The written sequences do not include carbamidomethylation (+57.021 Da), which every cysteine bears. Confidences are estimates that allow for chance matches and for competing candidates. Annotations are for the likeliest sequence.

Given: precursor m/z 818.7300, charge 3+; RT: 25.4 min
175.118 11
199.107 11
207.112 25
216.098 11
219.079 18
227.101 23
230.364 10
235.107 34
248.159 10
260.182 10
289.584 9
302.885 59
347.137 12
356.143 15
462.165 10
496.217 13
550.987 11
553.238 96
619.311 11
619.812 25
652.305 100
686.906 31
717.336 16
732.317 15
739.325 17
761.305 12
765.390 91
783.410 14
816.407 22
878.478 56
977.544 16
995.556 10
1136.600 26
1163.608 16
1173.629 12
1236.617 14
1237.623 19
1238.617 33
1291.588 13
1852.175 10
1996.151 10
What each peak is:
175.12 y1 +R
496.22 y4 +GM(+31.99)T
553.24 y5 +G
652.31 y6 +V
765.39 y7 +L
878.48 y8 +I
977.54 y9 +V
1163.61 y11 +GE
219.08 b2 +AM(+15.99)
347.14 b3 +Q
462.17 b4 +D
761.31 b7 +AEV
1291.59 b12
739.33 b14(2+) +GE
Best candidate: AM(+15.99)QDAEVSKSDIGEVILVGGM(+31.99)TR (very likely, 85%); alternatively something unlisted (long shot, 15%)
PTMs: oxidation on M2 and dioxidation on M21; Formula: C100H172N28O39S2; Error: -3.9 ppm; Matched intensity: 49%; Species: Mus musculus; Precursor neutral mass: 2453.168 Da; Order taken from the database: A1-M2, A5-V7, S8-I12, G13-E14, G20-T22

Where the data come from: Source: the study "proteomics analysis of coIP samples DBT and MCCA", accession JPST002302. The sample was obtained from Mus musculus. Recorded for this sample: treatment: anti-DBT antibody pull-down. The proteins had been digested by trypsin. These are HCD spectra acquired on Q Exactive.